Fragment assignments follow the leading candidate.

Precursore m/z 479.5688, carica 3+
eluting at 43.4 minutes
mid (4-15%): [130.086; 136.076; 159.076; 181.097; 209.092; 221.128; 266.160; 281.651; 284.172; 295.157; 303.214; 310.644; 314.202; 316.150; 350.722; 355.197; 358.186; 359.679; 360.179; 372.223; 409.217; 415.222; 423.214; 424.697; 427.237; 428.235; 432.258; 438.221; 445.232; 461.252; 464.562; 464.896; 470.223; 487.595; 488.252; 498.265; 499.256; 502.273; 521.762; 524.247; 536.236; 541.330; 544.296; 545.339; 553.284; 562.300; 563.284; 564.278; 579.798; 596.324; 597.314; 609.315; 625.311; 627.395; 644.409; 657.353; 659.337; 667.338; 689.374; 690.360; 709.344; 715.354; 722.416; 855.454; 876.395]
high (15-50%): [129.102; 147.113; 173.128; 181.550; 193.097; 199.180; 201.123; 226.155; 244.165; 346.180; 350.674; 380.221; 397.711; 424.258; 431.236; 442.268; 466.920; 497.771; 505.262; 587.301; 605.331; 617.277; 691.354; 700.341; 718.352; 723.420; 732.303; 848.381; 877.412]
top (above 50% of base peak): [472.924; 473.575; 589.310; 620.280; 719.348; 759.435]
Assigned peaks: 147.113 (y1), 284.172 (y2), 431.236 (y3), 502.273 (y4), 589.310 (y5), 295.157 (y5(2+)), 718.352 (y6), 359.679 (y6(2+)), 409.217 (y7(2+)), 620.280 (b5), 310.644 (b5(2+)), 719.348 (b6), 360.179 (b6(2+)), 848.381 (b7), 424.697 (b7(2+)), 129.102 (y1-18), 130.086 (y1-17), 266.160 (y2-18), 700.341 (y6-18), 350.674 (y6-18(2+)), 193.097 (a1), 691.354 (a6), 316.150 (VES internal), 136.076 (imm Y)
Candidates:
1) (cam)-YREGGVESAFHK (weak, 40%)
2) YRE(cam)GGVESAFHK (very weak, 25%)
Too few site-determining ions to place the modification firmly.

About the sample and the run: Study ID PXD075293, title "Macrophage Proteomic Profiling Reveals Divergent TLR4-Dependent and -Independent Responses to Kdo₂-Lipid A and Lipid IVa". Sample species: Mus musculus. Sample details: strain: immortalized bone-marrow-derived macrophages (iBMDM); material: cells; genotype: wild type; treatment: Pam3CSK4 priming then transfected Kdo2-lipid A (double stimulation); time: 6 h priming then 24 h transfection. Protease: trypsin. Spectra from LTQ Orbitrap Elite, fragmentation method HCD.